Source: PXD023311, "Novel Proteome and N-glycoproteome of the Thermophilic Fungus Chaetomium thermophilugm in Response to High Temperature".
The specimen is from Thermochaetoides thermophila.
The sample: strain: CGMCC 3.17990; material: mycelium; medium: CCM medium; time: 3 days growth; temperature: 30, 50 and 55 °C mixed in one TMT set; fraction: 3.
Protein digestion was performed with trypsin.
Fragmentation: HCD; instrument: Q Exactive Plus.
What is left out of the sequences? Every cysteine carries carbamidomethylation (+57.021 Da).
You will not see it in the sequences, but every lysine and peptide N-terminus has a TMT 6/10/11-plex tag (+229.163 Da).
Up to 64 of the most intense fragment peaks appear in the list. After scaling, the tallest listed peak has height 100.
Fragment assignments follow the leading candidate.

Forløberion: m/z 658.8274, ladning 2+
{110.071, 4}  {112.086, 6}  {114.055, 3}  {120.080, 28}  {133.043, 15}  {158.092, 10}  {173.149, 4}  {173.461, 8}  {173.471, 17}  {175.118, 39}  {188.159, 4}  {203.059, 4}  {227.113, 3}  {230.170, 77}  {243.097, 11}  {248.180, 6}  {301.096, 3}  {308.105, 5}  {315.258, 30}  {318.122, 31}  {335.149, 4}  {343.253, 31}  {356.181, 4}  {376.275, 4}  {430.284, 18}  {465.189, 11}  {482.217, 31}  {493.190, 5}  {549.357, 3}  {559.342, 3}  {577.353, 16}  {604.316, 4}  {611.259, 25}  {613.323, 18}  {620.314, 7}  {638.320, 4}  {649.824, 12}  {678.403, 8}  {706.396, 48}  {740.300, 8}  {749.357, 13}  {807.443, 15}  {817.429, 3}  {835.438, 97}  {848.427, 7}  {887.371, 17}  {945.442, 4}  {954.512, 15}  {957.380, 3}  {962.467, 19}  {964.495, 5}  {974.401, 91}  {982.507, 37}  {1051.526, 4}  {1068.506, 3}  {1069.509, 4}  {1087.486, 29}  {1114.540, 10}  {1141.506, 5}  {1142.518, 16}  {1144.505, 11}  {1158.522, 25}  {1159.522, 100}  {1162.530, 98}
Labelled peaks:
immonium R-NH3: 112.086
immonium F: 120.080
immonium C(cam): 133.043
y1-NH3: 158.092
y1: 175.118
cleaved tag: 230.170
internal FC: 308.105
a1: 315.258
y2-NH3: 318.122
y2: 335.149
b1: 343.253
b2: 430.284
y3-NH3: 465.189
y3: 482.217
internal SFEE: 493.190
a3: 549.357
b3-H2O: 559.342
b3: 577.353
y4: 611.259
precursor-H2O^2: 649.824
a4: 678.403
b4: 706.396
y5: 740.300
a5: 807.443
b5-H2O: 817.429
b5: 835.438
y6: 887.371
a6: 954.512
y7-NH3: 957.380
b6-H2O: 964.495
y7: 974.401
b6: 982.507
Proposed peptide: ISFEEFCR [confident]
Mods: only the fixed ones | Elemental formula: C56[13C]4H90N13[15N]O17S | Monoisotopic mass: 1315.6434 Da | Precursor mass error: -2.4 ppm | Explained intensity: 62% | Cleavages seen: 7 of 7 | From protein: Calcineurin subunit B (CTHT_0067720, G0SGV6) | Residues: 151-158 | Taxon: Chaetomium thermophilum | Precursor neutral mass: 1315.640 Da